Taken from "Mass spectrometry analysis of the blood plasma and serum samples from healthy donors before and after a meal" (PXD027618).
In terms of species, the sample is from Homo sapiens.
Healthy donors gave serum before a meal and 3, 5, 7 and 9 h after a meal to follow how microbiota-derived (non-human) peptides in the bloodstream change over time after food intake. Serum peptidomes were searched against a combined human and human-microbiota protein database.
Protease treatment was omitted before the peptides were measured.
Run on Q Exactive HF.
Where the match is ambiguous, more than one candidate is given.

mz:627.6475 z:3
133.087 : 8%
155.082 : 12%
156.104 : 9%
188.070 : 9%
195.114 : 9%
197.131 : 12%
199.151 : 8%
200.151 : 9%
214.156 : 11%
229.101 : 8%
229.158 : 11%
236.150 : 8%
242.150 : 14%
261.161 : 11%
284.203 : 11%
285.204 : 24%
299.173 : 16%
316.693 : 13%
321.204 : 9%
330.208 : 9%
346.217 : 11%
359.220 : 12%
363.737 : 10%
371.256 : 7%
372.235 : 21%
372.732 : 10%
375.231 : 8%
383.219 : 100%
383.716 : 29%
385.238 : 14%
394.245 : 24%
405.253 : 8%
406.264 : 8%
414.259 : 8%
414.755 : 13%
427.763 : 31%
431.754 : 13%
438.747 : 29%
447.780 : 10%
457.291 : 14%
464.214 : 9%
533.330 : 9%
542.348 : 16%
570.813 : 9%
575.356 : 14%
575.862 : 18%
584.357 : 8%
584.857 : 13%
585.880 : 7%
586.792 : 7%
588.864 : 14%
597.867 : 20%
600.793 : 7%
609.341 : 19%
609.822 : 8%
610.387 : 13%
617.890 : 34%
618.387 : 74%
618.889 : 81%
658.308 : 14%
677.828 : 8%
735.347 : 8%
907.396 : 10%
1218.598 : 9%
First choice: QLGLPGPPDVPDHAAYHP (fairly high, 90%)
Backbone bonds with an ion: 5 of 17
Protein match: Inter-alpha-trypsin inhibitor heavy chain H4 (ITIH4, Q14624)
Protein positions: 669-686
Precursor neutral mass: 1879.921 Da
Annotation:
a2: 214.156
b2: 242.150
b3: 299.173
b4-H2O: 394.245
y12(2+): 658.308
y14(2+): 735.347
y8: 907.396